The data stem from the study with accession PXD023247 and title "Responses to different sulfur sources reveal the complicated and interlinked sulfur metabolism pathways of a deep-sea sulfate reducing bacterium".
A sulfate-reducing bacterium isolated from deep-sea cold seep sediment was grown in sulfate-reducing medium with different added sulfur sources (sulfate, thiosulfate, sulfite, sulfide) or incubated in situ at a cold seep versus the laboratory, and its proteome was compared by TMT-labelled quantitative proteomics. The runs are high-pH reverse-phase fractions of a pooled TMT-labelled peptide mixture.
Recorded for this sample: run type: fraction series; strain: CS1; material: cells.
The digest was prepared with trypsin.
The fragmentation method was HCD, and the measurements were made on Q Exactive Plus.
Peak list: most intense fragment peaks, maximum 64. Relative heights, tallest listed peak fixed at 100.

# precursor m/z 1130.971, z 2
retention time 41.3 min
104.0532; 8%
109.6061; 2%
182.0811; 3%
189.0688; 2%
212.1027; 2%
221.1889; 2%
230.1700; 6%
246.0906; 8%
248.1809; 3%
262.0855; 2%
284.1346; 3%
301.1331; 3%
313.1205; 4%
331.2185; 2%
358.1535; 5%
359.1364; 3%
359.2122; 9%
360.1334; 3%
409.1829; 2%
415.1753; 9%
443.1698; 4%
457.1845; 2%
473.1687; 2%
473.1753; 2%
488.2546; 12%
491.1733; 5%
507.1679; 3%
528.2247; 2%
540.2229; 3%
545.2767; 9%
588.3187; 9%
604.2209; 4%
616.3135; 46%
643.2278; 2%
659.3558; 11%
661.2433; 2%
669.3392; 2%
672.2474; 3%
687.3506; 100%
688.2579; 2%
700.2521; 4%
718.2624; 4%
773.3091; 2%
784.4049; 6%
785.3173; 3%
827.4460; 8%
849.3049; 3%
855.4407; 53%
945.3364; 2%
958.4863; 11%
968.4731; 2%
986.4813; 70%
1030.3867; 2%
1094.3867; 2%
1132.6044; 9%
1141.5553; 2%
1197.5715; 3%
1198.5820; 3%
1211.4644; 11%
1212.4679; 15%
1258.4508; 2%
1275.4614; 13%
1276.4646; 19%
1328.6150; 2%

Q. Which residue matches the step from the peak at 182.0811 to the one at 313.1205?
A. The gap comes to 131.0394. The residue that fits is methionine (M), residue mass 131.0405.

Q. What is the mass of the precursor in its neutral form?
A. Mass (neutral) 2259.927 Da, computed as (m/z − 1.00728) × 2.

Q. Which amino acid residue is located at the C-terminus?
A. Tyrosine (Y)

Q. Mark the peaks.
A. b5 = 687.35; b8 = 986.48; b7 = 855.44; b4 = 616.31; y14 isotope = 1276.46; y14-CH4SO isotope = 1212.47; y14 = 1275.46; b2 = 488.25; a8 = 958.49; a5 = 659.36; y14-CH4SO = 1211.46; a4 = 588.32; b1 = 359.21; b3 = 545.28; immonium M = 104.05; a7 = 827.45; int GGM = 246.09; tag ion = 230.17; b6 = 784.40; y2 = 313.12; y1 = 182.08; b11 isotope = 1198.58; y7 = 672.25; b11 = 1197.57; int PGG = 212.10; b5-H2O = 669.34; b8-H2O = 968.47; int GM = 189.07; int GGM[Oxidation] = 262.09; b12 = 1328.62; a1 = 331.22; int PGGMGG = 457.18

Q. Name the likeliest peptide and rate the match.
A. [TMT6plex]-EEGAAPAMPGGMGGM[Oxidation]GGMGGMY (prob. 85%) / [TMT6plex]-EEGAAPAMPGGMGGMGGM[Oxidation]GGMY (prob. 5%)
The site of the modification is ambiguous.